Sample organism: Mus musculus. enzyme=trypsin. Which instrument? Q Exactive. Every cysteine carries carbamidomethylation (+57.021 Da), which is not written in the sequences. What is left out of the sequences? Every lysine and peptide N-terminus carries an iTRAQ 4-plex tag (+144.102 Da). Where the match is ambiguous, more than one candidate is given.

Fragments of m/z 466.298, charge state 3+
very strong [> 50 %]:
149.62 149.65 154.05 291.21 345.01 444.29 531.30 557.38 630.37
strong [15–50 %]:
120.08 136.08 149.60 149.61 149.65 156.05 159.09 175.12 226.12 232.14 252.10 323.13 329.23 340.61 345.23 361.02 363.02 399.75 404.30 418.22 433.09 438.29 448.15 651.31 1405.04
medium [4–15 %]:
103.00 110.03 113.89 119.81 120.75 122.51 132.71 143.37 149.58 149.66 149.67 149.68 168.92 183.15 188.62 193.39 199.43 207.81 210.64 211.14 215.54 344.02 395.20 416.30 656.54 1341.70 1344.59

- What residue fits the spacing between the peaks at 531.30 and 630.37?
  Peak-to-peak difference 99.07; matches valine (V), residue mass 99.07.

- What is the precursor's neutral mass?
  Taking the proton mass 1.00728 off the m/z and then multiplying by 3 gives 1395.872 Da.

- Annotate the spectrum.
  175.12 is y1+, 418.22 is y3+, 531.30 is y4+, 630.37 is y5+, 232.14 is b1+, 345.23 is b2+, 444.29 is b3+, 557.38 is b4+, 416.30 is a3+, 159.09 is Imm-W

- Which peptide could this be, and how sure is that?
  SLVLPIVLWGR
ID confidence: 99%
Alternative assignments: n/a

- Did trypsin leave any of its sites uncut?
  No site was missed.

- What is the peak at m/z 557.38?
  The signal at m/z 557.38 is annotated b4+: the first 4 residues (SLVL), charge 1+.

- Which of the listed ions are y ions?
  y1, y3, y4 and y5.